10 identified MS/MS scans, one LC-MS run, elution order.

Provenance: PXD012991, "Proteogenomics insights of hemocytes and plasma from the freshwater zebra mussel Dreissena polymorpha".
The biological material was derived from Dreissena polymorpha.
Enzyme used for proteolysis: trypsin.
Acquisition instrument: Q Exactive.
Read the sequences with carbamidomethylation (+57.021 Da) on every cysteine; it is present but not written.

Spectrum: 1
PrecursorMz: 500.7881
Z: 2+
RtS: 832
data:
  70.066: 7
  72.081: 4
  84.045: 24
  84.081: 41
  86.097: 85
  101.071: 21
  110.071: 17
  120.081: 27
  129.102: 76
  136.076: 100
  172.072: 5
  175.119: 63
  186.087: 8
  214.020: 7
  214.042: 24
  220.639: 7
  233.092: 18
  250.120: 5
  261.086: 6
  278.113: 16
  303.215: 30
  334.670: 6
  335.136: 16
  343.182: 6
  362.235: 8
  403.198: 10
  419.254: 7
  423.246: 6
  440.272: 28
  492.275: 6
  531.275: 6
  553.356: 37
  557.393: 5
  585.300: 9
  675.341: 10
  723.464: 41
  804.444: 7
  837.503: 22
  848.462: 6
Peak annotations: 175.119 = y1; 303.215 = y2; 440.272 = y3; 553.356 = y4; 723.464 = y6; 362.235 = y6^2; 837.503 = y7; 419.254 = y7^2; 278.113 = b2; 335.136 = b3; 423.246 = y3-NH3; 261.086 = b2-NH3; 250.120 = a2; 492.275 = prec-NH3^2; 172.072 = int NG; 84.081 = K-NH3 immonium; 86.097 = L/I immonium; 110.071 = H immonium; 136.076 = Y immonium
First choice: YNGLIHKR (almost certain)
Share of listed intensity explained: 65% | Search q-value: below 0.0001 | Protein's organism: Dreissena polymorpha

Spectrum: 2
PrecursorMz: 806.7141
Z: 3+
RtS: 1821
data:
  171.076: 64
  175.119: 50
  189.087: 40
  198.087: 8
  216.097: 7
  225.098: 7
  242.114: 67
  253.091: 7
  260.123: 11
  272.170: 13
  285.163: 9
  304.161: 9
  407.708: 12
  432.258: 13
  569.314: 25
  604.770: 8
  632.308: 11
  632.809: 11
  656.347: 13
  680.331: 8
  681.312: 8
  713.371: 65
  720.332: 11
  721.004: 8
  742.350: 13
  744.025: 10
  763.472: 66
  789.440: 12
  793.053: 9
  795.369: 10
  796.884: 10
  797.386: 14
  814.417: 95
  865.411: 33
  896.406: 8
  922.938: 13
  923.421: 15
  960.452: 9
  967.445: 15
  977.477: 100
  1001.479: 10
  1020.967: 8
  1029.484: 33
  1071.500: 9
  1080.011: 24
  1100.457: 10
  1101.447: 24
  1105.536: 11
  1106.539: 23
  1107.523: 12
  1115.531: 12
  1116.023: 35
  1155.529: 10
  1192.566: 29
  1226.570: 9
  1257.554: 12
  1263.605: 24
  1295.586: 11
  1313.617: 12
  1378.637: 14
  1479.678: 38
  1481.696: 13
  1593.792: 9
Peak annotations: 175.119 = y1; 304.161 = y2; 432.258 = y3; 569.314 = y4; 285.163 = y4^2; 656.347 = y5; 713.371 = y6; 814.417 = y7; 407.708 = y7^2; 977.477 = y8; 1105.536 = y9; 1192.566 = y10; 1263.605 = y11; 632.308 = y11^2; 1378.637 = y12; 1479.678 = y13; 796.884 = y14^2; 865.411 = y15^2; 922.938 = y16^2; 1029.484 = y19^2; 1080.011 = y20^2; 1115.531 = y21^2; 744.025 = y21^3; 189.087 = b2; 260.123 = b3; 1155.529 = b12; 1226.570 = b13; 797.386 = y7-NH3; 960.452 = y8-NH3; 681.312 = y12-NH3^2; 1020.967 = y19-NH3^2; 1071.500 = y20-NH3^2; 1106.539 = y21-H2O^2; 171.076 = b2-H2O; 242.114 = b3-H2O; 1295.586 = b14-H2O; 198.087 = int SQ-H2O; 216.097 = int SQ; 225.098 = int SH; 253.091 = int DH; 632.809 = y11^2 M+1
First choice: TSATGGVDHLTDASQYTGSHKER (almost certain)
Share of listed intensity explained: 75% | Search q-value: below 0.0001

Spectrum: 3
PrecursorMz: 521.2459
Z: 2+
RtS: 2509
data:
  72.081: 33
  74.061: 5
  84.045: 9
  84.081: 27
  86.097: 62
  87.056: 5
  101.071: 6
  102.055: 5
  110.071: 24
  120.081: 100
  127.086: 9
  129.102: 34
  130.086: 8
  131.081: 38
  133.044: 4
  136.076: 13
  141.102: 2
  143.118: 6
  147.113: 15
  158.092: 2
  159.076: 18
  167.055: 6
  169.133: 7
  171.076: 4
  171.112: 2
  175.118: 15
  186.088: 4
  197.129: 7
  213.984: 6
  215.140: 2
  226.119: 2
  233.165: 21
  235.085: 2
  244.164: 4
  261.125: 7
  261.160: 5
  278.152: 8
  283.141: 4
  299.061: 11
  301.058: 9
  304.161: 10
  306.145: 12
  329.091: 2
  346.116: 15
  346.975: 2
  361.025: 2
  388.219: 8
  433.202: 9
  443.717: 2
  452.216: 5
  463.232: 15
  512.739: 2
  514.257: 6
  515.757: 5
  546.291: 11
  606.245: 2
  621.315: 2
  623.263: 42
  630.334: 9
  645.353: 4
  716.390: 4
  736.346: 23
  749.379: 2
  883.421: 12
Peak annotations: 147.113 = y1; 278.152 = y2; 463.232 = y4; 623.263 = y5; 736.346 = y6; 883.421 = y7; 159.076 = b2; 306.145 = b3; 129.102 = y1-H2O; 130.086 = y1-NH3; 261.125 = y2-NH3; 131.081 = a2; 158.092 = int GQ-CO; 186.088 = int GQ; 233.165 = int FL-CO; 261.160 = int FL; 346.116 = int CGQ; 84.045 = Q-NH3 immonium; 84.081 = K-NH3 immonium; 86.097 = L/I immonium; 101.071 = Q immonium; 120.081 = F immonium; 133.044 = C(cam) immonium
First choice: SAFLCGQMK (almost certain)
Share of listed intensity explained: 64% | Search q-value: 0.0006 | Protein's organism: Dreissena polymorpha

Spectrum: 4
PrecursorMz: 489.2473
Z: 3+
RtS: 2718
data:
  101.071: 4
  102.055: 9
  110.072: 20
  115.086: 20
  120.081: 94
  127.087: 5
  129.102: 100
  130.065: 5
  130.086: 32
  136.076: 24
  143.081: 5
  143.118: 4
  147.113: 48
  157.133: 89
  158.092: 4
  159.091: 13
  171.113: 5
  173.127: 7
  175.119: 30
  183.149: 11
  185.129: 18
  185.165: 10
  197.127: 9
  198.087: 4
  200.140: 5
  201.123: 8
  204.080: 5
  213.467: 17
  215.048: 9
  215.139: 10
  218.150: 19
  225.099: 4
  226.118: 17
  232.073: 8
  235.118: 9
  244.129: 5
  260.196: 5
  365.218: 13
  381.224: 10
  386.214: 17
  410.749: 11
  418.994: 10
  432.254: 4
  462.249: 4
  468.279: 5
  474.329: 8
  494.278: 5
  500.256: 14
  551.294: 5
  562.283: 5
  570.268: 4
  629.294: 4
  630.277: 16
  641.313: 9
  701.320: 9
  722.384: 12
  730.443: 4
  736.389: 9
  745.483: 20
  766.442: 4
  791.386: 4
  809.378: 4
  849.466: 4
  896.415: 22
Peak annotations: 147.113 = y1; 218.150 = y2; 365.218 = y3; 551.294 = y4; 809.378 = y6; 896.415 = y7; 570.268 = y9^2; 641.313 = y11^2; 185.129 = b2; 129.102 = y1-H2O; 130.086 = y1-NH3; 200.140 = y2-H2O; 201.123 = y2-NH3; 157.133 = a2; 115.086 = int AA-CO; 143.081 = int AA; 244.129 = int DK; 102.055 = E immonium; 120.081 = F immonium; 159.091 = W immonium
First choice: AIAADKSEEWFAK (almost certain)
Share of listed intensity explained: 57% | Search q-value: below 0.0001 | Protein's organism: Dreissena polymorpha

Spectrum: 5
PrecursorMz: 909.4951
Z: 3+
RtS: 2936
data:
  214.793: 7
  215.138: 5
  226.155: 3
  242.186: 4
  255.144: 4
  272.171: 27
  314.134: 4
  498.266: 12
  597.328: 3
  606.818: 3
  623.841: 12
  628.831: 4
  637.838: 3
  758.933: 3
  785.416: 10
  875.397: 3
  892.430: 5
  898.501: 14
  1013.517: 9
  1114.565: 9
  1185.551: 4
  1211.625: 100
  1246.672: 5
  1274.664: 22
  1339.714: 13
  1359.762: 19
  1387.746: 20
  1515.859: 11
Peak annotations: 272.171 = y2; 498.266 = y4; 597.328 = y5; 785.416 = y7; 898.501 = y8; 1013.517 = y9; 1114.565 = y10; 1211.625 = y11; 1339.714 = y12; 1274.664 = b11; 637.838 = b11^2; 1387.746 = b12; 1515.859 = b13; 255.144 = y2-NH3; 628.831 = b11-H2O^2; 215.138 = a2; 1246.672 = a11; 1359.762 = a12; 226.155 = int KP; 242.186 = int IK; 314.134 = int PTD
First choice: ELEKRPISSAYIKPTDLSTVPEPR (highly likely)
Share of listed intensity explained: 89% | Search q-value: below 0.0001 | Protein's organism: Dreissena polymorpha

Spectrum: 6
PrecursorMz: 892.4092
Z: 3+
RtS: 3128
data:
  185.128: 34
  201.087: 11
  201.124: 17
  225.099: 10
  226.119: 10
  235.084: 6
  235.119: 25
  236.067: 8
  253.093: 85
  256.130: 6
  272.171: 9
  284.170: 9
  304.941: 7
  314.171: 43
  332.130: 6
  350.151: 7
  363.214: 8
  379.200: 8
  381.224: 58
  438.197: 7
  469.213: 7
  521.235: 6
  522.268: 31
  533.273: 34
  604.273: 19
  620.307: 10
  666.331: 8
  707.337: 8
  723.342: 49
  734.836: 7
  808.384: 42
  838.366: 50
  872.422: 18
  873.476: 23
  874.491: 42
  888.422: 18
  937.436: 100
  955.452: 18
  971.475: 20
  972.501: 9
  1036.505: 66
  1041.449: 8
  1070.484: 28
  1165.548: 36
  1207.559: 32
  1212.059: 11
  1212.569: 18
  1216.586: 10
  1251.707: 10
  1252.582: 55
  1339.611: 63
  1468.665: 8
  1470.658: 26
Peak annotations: 379.200 = y3; 533.273 = y5; 620.307 = y6; 707.337 = y7; 808.384 = y8; 955.452 = y9; 1070.484 = y10; 604.273 = y11^2; 1212.059 = y22^2; 253.093 = b2; 1468.665 = b13; 734.836 = b13^2; 937.436 = y9-H2O; 235.084 = b2-H2O; 225.099 = a2; 256.130 = int PGT; 438.197 = int PPQD; 1212.569 = y22^2 M+1
First choice: DHPPQDTSYVTQVHDFTSSPGTMK (highly likely)
Share of listed intensity explained: 34% | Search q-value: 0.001 | Protein's organism: Dreissena polymorpha

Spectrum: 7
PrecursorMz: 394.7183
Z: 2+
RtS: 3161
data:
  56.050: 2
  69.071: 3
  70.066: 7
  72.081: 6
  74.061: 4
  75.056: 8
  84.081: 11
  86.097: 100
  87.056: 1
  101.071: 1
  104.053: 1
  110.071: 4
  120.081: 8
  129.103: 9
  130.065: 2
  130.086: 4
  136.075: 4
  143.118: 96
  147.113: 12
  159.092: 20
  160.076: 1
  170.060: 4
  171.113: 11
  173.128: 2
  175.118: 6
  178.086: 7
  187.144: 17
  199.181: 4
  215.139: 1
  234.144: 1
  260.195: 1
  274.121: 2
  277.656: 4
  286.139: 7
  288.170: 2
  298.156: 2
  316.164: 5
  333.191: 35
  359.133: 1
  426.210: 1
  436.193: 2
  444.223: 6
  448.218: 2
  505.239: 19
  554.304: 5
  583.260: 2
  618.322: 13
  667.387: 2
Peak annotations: 147.113 = y1; 333.191 = y2; 448.218 = y3; 505.239 = y4; 618.322 = y5; 171.113 = b2; 129.103 = y1-H2O; 130.086 = y1-NH3; 316.164 = y2-NH3; 143.118 = a2; 286.139 = int IGD; 359.133 = int GDW; 84.081 = K-NH3 immonium; 86.097 = L/I immonium; 159.092 = W immonium
First choice: GIIGDWK (almost certain)
Share of listed intensity explained: 73% | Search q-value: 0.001

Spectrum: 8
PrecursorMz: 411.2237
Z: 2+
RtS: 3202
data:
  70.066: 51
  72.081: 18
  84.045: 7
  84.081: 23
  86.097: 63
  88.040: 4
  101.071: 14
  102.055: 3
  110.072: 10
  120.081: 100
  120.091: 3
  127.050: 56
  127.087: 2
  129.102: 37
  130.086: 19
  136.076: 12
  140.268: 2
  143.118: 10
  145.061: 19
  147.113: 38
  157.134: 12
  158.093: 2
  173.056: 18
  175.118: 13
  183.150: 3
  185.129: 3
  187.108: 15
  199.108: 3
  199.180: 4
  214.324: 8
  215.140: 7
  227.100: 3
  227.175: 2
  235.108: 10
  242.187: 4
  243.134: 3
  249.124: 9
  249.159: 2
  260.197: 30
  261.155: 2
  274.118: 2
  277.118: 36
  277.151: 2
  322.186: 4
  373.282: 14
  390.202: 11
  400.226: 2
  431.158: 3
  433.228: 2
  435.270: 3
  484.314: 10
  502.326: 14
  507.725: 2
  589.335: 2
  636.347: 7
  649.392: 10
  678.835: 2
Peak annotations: 147.113 = y1; 260.197 = y2; 373.282 = y3; 502.326 = y4; 649.392 = y5; 173.056 = b2; 129.102 = y1-H2O; 130.086 = y1-NH3; 242.187 = y2-H2O; 484.314 = y4-H2O; 431.158 = b4-H2O; 145.061 = a2; 199.180 = int IL-CO; 215.140 = int EI-CO; 227.175 = int IL; 243.134 = int EI; 249.124 = int FE-CO; 277.118 = int FE; 390.202 = int FEI; 84.045 = E-H2O immonium; 84.081 = K-NH3 immonium; 86.097 = L/I immonium; 88.040 = D immonium; 102.055 = E immonium; 120.081 = F immonium
First choice: GDFEILK (almost certain)
Share of listed intensity explained: 63% | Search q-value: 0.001 | Protein's organism: Dreissena polymorpha

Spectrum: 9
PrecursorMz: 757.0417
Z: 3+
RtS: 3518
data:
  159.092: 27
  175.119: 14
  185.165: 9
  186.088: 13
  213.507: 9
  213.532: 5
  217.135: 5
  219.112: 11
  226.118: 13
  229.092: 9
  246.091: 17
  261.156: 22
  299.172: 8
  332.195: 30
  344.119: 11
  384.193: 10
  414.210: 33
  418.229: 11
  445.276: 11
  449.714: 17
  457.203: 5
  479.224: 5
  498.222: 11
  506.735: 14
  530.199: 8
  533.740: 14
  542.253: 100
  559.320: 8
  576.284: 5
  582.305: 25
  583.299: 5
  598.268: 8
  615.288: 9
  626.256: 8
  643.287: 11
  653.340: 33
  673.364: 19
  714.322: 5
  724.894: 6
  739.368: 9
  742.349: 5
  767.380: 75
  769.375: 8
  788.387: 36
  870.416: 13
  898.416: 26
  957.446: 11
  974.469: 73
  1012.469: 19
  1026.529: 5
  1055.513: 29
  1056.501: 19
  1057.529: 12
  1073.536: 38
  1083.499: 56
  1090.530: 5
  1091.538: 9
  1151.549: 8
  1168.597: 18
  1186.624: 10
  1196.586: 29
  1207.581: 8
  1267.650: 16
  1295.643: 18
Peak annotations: 261.156 = y2; 332.195 = y3; 445.276 = y4; 559.320 = y5; 673.364 = y6; 788.387 = y7; 974.469 = y8; 1073.536 = y9; 1186.624 = y10; 414.210 = b3; 582.305 = b5; 653.340 = b6; 767.380 = b7; 384.193 = b7^2; 898.416 = b8; 449.714 = b8^2; 1012.469 = b9; 506.735 = b9^2; 1083.499 = b10; 542.253 = b10^2; 1196.586 = b11; 1295.643 = b12; 957.446 = y8-NH3; 479.224 = y8-NH3^2; 1056.501 = y9-NH3; 498.222 = b9-NH3^2; 533.740 = b10-NH3^2; 1267.650 = a12; 186.088 = int AN; 229.092 = int NN; 246.091 = int NM; 299.172 = int NAL; 344.119 = int DNN; 457.203 = int DNNI; 530.199 = int WDNN; 159.092 = W immonium
First choice: RQEPAANMNALVWDNNIANK (almost certain)
Share of listed intensity explained: 77% | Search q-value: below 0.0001 | Protein's organism: Dreissena polymorpha

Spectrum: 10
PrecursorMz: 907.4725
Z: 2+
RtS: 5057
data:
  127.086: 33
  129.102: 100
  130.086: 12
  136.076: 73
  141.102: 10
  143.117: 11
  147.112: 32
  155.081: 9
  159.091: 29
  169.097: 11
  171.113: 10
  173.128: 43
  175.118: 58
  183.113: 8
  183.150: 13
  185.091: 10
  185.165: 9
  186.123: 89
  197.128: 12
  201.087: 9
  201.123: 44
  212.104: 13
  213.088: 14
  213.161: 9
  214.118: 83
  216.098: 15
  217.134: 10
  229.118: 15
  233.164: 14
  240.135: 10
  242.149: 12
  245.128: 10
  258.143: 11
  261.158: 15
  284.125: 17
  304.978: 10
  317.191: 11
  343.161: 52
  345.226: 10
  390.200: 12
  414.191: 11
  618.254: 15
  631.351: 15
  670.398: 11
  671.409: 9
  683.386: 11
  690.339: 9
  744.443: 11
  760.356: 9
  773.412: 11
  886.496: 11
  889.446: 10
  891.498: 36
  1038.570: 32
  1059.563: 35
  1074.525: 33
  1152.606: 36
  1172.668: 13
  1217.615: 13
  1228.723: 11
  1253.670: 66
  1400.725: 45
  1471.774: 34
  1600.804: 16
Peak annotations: 175.118 = y1; 317.191 = y3; 631.351 = y6; 744.443 = y7; 891.498 = y8; 1038.570 = y9; 1152.606 = y10; 1253.670 = y11; 1400.725 = y12; 1471.774 = y13; 1600.804 = y14; 214.118 = b2; 343.161 = b3; 414.191 = b4; 186.123 = a2; 143.117 = int VA-CO; 171.113 = int VA; 173.128 = int TV-CO; 183.113 = int TV-H2O; 201.087 = int EA; 201.123 = int TV; 216.098 = int TN; 229.118 = int VE; 233.164 = int FI-CO; 242.149 = int VAA; 261.158 = int FI
First choice: NVEAFTNFFINTVAAR (highly likely)
Share of listed intensity explained: 54% | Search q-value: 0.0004 | Protein's organism: Dreissena polymorpha